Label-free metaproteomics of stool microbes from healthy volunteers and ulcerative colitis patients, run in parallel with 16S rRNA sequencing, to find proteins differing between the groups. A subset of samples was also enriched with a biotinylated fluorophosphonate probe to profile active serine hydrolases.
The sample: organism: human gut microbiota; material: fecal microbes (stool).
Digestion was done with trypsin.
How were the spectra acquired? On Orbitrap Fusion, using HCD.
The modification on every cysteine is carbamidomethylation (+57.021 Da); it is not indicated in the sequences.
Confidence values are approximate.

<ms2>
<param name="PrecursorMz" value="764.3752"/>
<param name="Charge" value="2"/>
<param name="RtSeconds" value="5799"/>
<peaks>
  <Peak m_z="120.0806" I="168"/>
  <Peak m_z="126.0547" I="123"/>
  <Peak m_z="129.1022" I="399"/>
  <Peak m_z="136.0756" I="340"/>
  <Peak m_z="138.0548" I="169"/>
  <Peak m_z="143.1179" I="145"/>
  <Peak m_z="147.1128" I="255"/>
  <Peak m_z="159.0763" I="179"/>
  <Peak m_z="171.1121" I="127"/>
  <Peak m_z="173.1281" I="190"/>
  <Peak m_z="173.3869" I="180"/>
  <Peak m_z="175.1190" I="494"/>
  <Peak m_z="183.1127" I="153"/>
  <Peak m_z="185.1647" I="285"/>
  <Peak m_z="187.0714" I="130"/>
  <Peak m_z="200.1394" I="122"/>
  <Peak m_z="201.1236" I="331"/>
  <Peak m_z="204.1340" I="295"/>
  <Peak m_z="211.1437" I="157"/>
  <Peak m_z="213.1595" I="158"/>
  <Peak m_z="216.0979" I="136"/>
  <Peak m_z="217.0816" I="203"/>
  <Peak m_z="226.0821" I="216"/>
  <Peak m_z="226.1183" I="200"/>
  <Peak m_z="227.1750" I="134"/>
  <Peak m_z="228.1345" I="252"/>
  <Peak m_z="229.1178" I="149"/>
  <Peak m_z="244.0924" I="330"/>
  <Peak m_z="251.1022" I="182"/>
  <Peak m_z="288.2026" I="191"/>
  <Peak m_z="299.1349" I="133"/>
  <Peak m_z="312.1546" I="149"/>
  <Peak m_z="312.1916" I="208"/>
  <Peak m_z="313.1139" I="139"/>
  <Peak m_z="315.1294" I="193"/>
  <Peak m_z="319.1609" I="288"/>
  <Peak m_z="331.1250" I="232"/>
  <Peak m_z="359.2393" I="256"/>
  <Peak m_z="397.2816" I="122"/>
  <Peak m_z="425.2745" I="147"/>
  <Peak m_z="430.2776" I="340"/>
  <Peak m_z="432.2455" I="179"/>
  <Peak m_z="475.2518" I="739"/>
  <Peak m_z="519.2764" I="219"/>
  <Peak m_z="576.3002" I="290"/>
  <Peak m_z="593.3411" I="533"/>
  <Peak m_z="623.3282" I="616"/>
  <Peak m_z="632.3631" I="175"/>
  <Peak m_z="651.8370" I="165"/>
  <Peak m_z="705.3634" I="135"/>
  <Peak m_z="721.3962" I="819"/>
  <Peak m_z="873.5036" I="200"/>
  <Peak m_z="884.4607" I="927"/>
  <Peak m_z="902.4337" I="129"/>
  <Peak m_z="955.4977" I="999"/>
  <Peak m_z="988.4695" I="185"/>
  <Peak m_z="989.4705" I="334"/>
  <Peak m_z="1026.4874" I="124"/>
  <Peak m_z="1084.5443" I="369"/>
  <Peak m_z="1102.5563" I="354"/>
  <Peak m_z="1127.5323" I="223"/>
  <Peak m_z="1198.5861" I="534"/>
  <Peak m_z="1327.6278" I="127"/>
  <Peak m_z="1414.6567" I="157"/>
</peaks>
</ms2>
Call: ISENEAYQYAAIR
Confidence: high
Other candidates: none in contention
PTMs: none | Molecular formula: C67H102N18O23 | Precursor error: -0.4 ppm | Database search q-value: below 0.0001 | Observed mass: 1526.736 Da | Order not shown by the fragments: none
Interpreted peaks:
955.4977: y8
884.4607: y7
721.3962: y6
1198.5861: y10
593.3411: y5
175.1190: y1
1084.5443: y9
136.0756: Imm-Y
430.2776: y4
201.1236: b2
244.0924: int EN
359.2393: y3
331.1250: int SEN
226.0821: int EN-H2O
217.0816: int SE
315.1294: int NEA
288.2026: y2
173.1281: a2
1414.6567: y12
183.1127: b2-H2O
312.1546: b3-H2O
313.1139: int SEN-H2O
216.0979: int EN-CO
1327.6278: y11